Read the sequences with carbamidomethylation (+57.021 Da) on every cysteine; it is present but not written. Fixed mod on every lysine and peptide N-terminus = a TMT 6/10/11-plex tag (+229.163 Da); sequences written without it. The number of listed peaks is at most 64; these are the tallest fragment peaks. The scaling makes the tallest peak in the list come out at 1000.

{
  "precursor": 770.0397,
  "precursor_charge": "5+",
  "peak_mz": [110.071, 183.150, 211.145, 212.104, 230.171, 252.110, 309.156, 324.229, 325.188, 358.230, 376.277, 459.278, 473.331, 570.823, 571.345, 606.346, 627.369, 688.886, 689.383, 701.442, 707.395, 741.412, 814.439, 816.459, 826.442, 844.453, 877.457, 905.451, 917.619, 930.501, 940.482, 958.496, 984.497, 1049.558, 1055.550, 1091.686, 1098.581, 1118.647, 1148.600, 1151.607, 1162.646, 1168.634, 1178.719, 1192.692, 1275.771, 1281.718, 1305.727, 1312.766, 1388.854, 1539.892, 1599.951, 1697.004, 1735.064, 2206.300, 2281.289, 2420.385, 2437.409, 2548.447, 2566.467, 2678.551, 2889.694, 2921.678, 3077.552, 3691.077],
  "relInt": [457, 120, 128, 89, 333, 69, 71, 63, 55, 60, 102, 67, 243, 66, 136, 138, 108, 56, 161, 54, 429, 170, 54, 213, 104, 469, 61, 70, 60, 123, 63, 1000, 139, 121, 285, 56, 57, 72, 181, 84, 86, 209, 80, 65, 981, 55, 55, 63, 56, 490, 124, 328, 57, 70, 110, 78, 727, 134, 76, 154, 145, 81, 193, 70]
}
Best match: QTFTHNPLLQPGKDNPPNIPSSSSKPK
Probability correct: 99%
Other candidates: none
Modified residues: only the fixed ones
Theoretical neutral mass: 3845.1611 Da
Intensity explained: 76%
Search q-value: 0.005
Source protein: Mitochondrial inner membrane protein OXA1L (OXA1L, Q15070)
Species: Homo sapiens
Order taken from the database: P11-N15, P17-N18, S24-K25
Annotation: 110.071 Imm-H; 183.150 internal PL-CO; 211.145 internal PL; 212.104 internal NP; 230.171 whole tag; 252.110 internal HN; 309.156 internal NPP; 324.229 internal PLL; 325.188 internal NPL; 358.230 b1; 376.277 y1; 459.278 b2; 473.331 y2; 606.346 b3; 627.369 internal PGKD; 689.383 b4-H2O; 707.395 b4; 741.412 internal PGKDN; 816.459 a5; 826.442 b5-H2O; 844.453 b5; 917.619 y4; 930.501 a6; 940.482 b6-H2O; 958.496 b6; 1055.550 b7; 1091.686 y6; 1151.607 b8-NH3; 1168.634 b8; 1178.719 y7; 1275.771 y8; 1281.718 b9; 1388.854 y9; 1599.951 y11; 1697.004 y12; 2420.385 y17-NH3; 2437.409 y17; 2548.447 y18-NH3; 2678.551 y19

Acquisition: The sample under study is from Homo sapiens. The sample: strain: iPSC line with NKX2-1 GFP and SFTPC tdTomato reporters; material: iPSC-derived alveolar epithelial type 2 cells; genotype: doxycycline-inducible KRAS G12D in AAVS1; extract: whole proteome; tmt mix: doxycycline vs vehicle. The proteins were cleaved with trypsin. Analysis was carried out on Q Exactive HF-X. Peaks come from MaxQuant's processed lists, in which most multiply charged fragments are given as 1+.